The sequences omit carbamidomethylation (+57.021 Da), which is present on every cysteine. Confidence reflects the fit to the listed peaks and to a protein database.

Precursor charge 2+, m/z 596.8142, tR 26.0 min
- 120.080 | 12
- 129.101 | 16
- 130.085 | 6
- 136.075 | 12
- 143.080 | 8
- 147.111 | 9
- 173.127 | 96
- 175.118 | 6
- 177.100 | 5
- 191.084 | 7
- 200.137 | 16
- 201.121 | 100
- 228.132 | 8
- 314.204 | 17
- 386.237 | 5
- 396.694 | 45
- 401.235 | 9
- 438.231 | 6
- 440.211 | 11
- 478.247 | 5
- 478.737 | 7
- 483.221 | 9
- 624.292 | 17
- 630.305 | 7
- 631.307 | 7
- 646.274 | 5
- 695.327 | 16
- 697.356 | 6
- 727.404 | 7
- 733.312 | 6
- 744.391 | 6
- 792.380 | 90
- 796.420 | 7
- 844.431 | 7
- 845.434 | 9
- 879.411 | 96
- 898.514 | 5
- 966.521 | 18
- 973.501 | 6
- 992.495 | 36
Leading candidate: SLISPAGEQYK
Chance of being right: 0.99
Other contenders: nothing close
Modifications: none | Formula: C53H85N13O18 | Theoretical neutral mass: 1191.6136 Da | Error: +0.2 ppm | Observed mass: 1191.614 Da | Order not shown by the fragments: S1-L2, G7-E8, Q9-Y10
Peak labels:
201.121  b2
879.411  y8
173.127  a2
792.380  y7
396.694  y7^2
992.495  y9
624.292  y5
314.204  b3
695.327  y6
129.101  y1-H2O
136.075  imm Y
440.211  y8^2
401.235  b4
147.111  y1
438.231  y3
130.085  y1-NH3
646.274  int PAGEQY

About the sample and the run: Digestion was done with trypsin. The spectra come from Orbitrap Exploris 480, and fragmentation was by HCD.